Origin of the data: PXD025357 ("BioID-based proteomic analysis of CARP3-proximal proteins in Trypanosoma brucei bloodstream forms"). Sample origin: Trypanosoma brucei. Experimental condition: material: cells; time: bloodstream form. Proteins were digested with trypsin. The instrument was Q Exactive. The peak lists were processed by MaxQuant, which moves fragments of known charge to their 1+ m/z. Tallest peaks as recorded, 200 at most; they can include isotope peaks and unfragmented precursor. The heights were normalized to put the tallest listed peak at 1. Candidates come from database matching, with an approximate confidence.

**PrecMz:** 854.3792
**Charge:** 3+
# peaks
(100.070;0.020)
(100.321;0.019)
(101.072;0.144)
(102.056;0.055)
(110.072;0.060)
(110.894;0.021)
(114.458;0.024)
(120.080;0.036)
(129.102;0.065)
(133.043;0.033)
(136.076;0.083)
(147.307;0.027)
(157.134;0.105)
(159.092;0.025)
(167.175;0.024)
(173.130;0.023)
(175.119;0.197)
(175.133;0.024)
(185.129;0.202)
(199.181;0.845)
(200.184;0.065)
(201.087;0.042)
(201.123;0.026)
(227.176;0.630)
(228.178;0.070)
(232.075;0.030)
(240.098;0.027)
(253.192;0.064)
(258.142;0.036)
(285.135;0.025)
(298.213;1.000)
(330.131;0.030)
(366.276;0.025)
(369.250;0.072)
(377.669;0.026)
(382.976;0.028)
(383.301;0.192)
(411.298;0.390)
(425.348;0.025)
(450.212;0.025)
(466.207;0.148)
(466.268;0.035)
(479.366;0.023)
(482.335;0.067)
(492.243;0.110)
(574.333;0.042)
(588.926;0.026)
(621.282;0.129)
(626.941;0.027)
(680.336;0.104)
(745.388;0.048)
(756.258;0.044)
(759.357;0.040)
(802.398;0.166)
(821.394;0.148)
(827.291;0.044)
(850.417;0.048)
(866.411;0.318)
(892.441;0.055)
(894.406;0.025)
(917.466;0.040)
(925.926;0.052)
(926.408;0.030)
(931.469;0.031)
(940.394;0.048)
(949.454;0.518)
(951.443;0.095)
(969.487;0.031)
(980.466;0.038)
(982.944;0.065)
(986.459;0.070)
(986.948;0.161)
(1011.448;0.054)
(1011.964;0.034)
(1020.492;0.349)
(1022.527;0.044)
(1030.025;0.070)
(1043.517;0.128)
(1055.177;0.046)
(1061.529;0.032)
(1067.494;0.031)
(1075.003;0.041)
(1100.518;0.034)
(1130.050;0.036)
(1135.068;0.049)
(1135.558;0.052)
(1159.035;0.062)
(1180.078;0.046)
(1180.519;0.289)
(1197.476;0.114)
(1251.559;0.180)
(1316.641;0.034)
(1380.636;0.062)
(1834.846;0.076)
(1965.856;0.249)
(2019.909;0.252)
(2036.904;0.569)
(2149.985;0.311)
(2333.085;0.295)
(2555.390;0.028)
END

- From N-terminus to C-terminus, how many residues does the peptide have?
  The peptide has 23 residues.

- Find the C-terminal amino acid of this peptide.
  R, that is, arginine.

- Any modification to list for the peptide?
  Yes: carbamidomethylation on C4 and carbamidomethylation on C14.

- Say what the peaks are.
  * 175.119 = y1
* 492.243 = y3
* 621.282 = y4
* 821.394 = y6
* 892.441 = y7
* 949.454 = y8
* 1020.492 = y9
* 1180.519 = y10
* 1251.559 = y11
* 756.258 = b6
* 827.291 = b7
* 940.394 = b8
* 1197.476 = b11
* 102.056 = imm E
* 133.043 = imm C(cam)
* 136.076 = imm Y
* 159.092 = imm W

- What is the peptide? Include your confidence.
  DGPC[Carbamidomethyl]YYALEGAIAC[Carbamidomethyl]AGATVEWMR
Assignment confidence: 99%
Alternative assignments: none in contention

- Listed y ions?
  y1, y3, y4, y6, y7, y8, y9, y10 and y11.

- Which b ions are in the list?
  b6, b7, b8 and b11.

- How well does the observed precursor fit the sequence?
  The m/z calculates to 854.3801, so the error is -1.1 ppm.